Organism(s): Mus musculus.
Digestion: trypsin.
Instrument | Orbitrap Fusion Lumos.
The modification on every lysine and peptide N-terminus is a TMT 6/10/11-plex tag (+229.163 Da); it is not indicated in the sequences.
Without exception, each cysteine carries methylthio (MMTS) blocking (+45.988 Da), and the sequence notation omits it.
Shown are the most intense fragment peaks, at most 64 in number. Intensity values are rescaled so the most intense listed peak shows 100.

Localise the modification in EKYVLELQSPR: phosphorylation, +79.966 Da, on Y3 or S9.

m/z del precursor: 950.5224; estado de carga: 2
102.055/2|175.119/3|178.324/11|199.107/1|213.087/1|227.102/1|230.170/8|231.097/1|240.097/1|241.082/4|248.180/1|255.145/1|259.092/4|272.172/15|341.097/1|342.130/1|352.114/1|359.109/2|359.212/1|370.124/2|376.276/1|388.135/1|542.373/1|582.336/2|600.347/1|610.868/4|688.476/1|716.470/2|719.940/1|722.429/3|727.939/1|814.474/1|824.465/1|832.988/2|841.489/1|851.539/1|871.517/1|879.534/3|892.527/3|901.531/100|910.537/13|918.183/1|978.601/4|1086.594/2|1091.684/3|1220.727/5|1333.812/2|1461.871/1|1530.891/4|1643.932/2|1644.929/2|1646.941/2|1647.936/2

The modification is placed on S9, which gives EKYVLELQS(+79.97)PR. The observation of b6 2+ at 610.868, b4 at 978.601 and b6 at 1220.727 is consistent with S9 and inconsistent with Y3.

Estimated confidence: confident
Matched peaks:
mz,ion
175.119,y1
272.172,y2
359.212,b1
716.470,b2
879.534,b3
978.601,b4
1091.684,b5
1220.727,b6
610.868,b6 2+
1333.812,b7
1461.871,b8
255.145,y2-NH3
582.336,y5-H3PO4
824.465,y7-H3PO4
1086.594,y9-H3PO4
722.429,b8-H2O 2+
1530.891,b9-H3PO4
814.474,b10-H3PO4 2+
688.476,a2
851.539,a3
901.531,precursor-H3PO4 2+
102.055,E immonium
230.170,cleaved tag